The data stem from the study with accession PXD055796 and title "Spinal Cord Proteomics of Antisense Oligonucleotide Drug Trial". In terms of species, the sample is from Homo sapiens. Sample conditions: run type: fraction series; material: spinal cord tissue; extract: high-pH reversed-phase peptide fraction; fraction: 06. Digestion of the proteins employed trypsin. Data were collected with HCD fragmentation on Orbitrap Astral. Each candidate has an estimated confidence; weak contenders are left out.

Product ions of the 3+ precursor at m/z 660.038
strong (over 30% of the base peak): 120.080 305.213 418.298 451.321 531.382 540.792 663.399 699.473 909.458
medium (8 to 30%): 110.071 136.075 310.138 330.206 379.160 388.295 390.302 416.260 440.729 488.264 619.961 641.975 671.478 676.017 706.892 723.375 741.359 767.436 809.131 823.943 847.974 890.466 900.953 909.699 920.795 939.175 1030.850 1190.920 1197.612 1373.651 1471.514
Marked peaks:
| m/z | ion |
|---|---|
| 451.321 | y1 |
| 663.399 | y3 |
| 418.298 | b1 |
| 531.382 | b2 |
| 699.473 | b4 |
| 390.302 | a1 |
| 671.478 | a4 |
| 310.138 | int PPD |
| 120.080 | imm F |
| 305.213 | tag ion |
Best hit: [TMTpro]-ILPAPPDC[Carbamidomethyl]FPDK[TMTpro] - 0.80